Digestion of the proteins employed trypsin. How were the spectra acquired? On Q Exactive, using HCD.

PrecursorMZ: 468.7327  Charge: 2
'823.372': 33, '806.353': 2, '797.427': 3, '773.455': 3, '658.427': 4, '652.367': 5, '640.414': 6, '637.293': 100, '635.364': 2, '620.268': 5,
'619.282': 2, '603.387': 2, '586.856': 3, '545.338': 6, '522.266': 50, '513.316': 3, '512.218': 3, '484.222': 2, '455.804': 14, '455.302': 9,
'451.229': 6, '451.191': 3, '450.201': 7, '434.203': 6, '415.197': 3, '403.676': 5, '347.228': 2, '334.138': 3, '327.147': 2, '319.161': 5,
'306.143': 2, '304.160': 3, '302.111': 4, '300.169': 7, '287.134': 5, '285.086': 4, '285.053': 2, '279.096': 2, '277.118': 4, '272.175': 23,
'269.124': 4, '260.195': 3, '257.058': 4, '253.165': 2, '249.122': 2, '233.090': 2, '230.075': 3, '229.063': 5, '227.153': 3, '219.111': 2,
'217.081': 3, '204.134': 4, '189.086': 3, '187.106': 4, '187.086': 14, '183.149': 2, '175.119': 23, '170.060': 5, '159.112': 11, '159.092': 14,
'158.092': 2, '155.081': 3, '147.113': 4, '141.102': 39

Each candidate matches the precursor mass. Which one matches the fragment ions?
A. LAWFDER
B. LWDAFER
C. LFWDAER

Selected: B, LWDAFER. Counting the matched b and y ions gives 3 for A, 8 for B and 3 for C.

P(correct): 0.99
Ions assigned: 175.119 (y1), 304.160 (y2), 451.229 (y3), 522.266 (y4), 637.293 (y5), 823.372 (y6), 300.169 (b2), 415.197 (b3), 158.092 (y1-NH3), 287.134 (y2-NH3), 434.203 (y3-NH3), 619.282 (y5-H2O), 620.268 (y5-NH3), 403.676 (y6-NH3++), 272.175 (a2), 219.111 (int AF), 249.122 (int FE-CO), 277.118 (int FE), 302.111 (int WD), 334.138 (int DAF), 159.092 (immonium W)